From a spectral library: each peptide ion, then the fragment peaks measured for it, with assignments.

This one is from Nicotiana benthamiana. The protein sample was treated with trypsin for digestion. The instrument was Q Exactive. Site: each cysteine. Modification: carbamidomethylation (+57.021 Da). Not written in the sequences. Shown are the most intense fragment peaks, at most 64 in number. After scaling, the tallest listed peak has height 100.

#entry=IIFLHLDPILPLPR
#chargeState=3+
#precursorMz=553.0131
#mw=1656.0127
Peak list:
  102.056/8
  110.072/20 "imm(H)"
  116.071/6
  118.086/14
  120.081/33 "imm(F)"
  129.102/16
  133.086/6
  136.076/16
  143.118/7
  147.114/6
  155.081/16
  159.092/3
  169.134/7
  175.119/16 "y1"
  183.149/15 "internal PI-28"
  185.165/29
  187.144/5
  189.123/13
  197.129/10
  199.181/32 "a2"
  201.124/6
  211.144/10 "internal PI"
  213.161/8
  215.139/3
  223.156/5 "internal LH-28"
  227.175/13 "b2"
  233.166/5
  241.178/5
  241.658/17 "y4^2+"
  249.109/52
  251.126/5
  251.151/12 "internal LH"
  254.150/17
  255.145/19 "y2-17"
  272.172/22 "y2"
  335.147/6
  353.220/7
  366.174/12 "internal HLD"
  379.713/3
  385.254/8 "y3"
  398.219/13 "internal FLH"
  424.256/6
  479.260/3 "internal LHLD"
  482.247/3
  482.308/100 "y4"
  495.237/3
  531.243/3
  579.272/7
  585.854/8 "y10^2+"
  595.392/23 "y5"
  626.325/13
  669.320/3
  734.883/6
  737.470/6 "b6"
  805.528/27 "y7"
  834.487/3 "b7-18"
  852.497/25 "b7"
  920.549/10 "y8"
  949.557/13 "b8"
  1033.639/6 "y9"
  1034.630/3
  1035.632/6
  1060.491/9
  1062.643/11 "b9"
$$$$
Assignment confidence: 99%

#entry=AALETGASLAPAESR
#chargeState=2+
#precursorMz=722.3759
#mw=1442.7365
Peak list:
  101.071/2
  102.055/2 "imm(E)"
  110.071/4
  115.022/2
  115.087/2 "a2"
  120.081/3
  129.102/8
  130.086/2
  132.977/3
  134.993/10
  136.076/6
  143.081/2 "b2"
  143.118/2
  147.113/3
  150.970/3
  155.960/3
  158.092/2 "y1-17"
  160.042/4
  167.093/2
  175.119/15 "y1"
  178.052/7
  192.999/2
  195.089/4
  210.025/19
  211.144/2
  215.139/2
  216.097/2
  223.986/12
  226.118/2
  241.997/49
  243.134/4
  243.993/4
  244.093/2
  256.166/3 "b3"
  262.150/3 "y2"
  267.109/2
  271.176/2
  358.148/2
  435.020/4
  436.006/3
  453.031/7
  542.260/2 "y5-17"
  559.282/9 "y5"
  572.236/2
  630.321/7 "y6"
  700.411/5
  735.395/8
  743.403/3 "y7"
  756.357/2
  829.455/2
  830.439/7 "y8"
  839.417/2
  847.934/2
  848.424/10
  856.936/100
  884.421/2
  901.476/3 "y9"
  957.515/2
  958.497/10 "y10"
  1013.455/2
  1028.555/2
  1059.543/9 "y11"
  1141.633/2
  1188.582/3 "y12"
$$$$
Assignment confidence: 99%

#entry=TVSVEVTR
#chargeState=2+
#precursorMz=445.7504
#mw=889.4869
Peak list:
  101.071/10
  102.055/6 "imm(E)"
  110.071/8
  112.087/2 "imm(R-17)"
  120.081/5
  128.107/5
  129.102/27
  130.086/8
  136.076/14
  143.081/1
  143.118/5
  147.113/11
  154.050/3
  155.082/2
  158.092/4 "y1-17"
  159.112/6 "internal VS-28"
  169.133/2
  171.076/3
  173.128/100 "a2"
  175.119/18 "y1"
  183.149/3
  187.107/6 "internal VS"
  197.128/3
  199.054/11
  201.123/22 "b2"
  215.140/3
  227.049/5
  230.127/5
  240.134/2
  249.160/1
  258.145/4
  259.140/4 "y2-17"
  261.155/1
  270.145/3 "b3-18"
  276.155/5
  291.047/7
  316.151/5 "internal SVE"
  322.187/4
  337.697/3
  356.090/3
  359.029/7
  360.027/2
  375.233/8 "y3"
  389.235/3
  414.183/3
  427.200/3
  459.247/7
  472.207/2
  472.276/8
  504.278/14 "y4"
  506.214/3
  549.823/6
  577.249/6
  577.334/2
  583.306/4
  600.325/2
  603.347/7 "y5"
  616.338/3
  648.317/3
  675.379/1
  690.377/77 "y6"
  772.429/2
  777.365/3
  779.386/3
$$$$
Assignment confidence: 99%

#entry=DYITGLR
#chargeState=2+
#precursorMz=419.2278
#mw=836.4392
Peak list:
  101.071/5
  107.049/1
  110.072/2
  112.088/2 "imm(R-17)"
  115.087/2
  116.071/2
  119.049/1
  120.081/8
  129.102/4
  130.086/2
  135.068/2
  136.076/26 "imm(Y)"
  143.118/4 "internal GL-28"
  146.060/4
  147.113/2
  149.023/2
  155.117/2
  158.092/6 "y1-17"
  171.112/3 "internal GL"
  175.119/19 "y1"
  185.092/1
  187.144/2 "internal IT-28"
  188.070/4
  191.081/5
  197.128/1 "internal IT-18"
  200.139/6
  206.081/5
  215.139/4 "internal IT"
  216.065/1
  228.134/1
  233.092/7
  234.076/2
  244.165/2
  249.159/3
  251.102/100 "a2"
  254.149/2
  261.086/2 "b2-18"
  271.176/4 "y2-17"
  272.158/2
  279.097/15 "b2"
  288.203/2 "y2"
  328.197/5 "y3-17"
  345.224/15 "y3"
  346.177/1
  357.249/1
  402.248/3
  411.235/1
  412.219/1
  428.262/2 "y4-18"
  429.246/5 "y4-17"
  441.269/5
  446.272/64 "y4"
  514.804/3
  541.343/3 "y5-18"
  542.333/3 "y5-17"
  551.294/1
  559.356/55 "y5"
  784.478/1
$$$$
Assignment confidence: 99%

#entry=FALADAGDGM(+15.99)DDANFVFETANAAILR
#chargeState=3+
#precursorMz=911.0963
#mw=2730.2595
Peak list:
  101.071/6
  102.055/7 "imm(E)"
  103.054/6
  110.072/5
  120.081/100 "imm(F)"
  129.102/12
  136.075/11
  147.112/6
  169.133/5
  175.119/20 "y1"
  183.149/6
  185.128/6 "internal AL"
  186.088/6 "internal AN"
  191.117/7 "a2"
  197.128/5
  201.123/5
  211.145/9
  215.139/7
  219.113/24 "b2"
  219.148/8 "internal FV-28"
  234.123/4
  243.134/5
  247.144/5 "internal FV"
  249.123/8 "internal FE-28"
  277.118/11 "internal FE"
  287.174/4
  288.203/10 "y2"
  300.155/6 "internal LAD"
  332.197/17 "b3"
  360.155/6
  401.288/11 "y3"
  403.234/7 "b4"
  459.268/5
  472.324/12 "y4"
  518.263/9 "b5"
  543.360/6 "y5"
  558.334/4
  589.301/7 "b6"
  610.366/4
  657.405/23 "y6"
  678.202/5
  687.375/5
  728.443/22 "y7"
  764.307/7
  765.296/6
  801.475/4
  829.490/33 "y8"
  930.534/7
  931.517/5
  939.313/5
  958.531/29 "y9"
  982.429/6
  1002.521/7
  1029.604/6
  1087.589/6 "y10-18"
  1088.579/7 "y10-17"
  1095.509/5
  1105.600/67 "y10"
  1115.594/5
  1196.426/6
  1204.677/15 "y11"
  1205.665/10
  1380.537/7 "b14"
  1381.537/7 "b14 iso1"
$$$$
Assignment confidence: 99%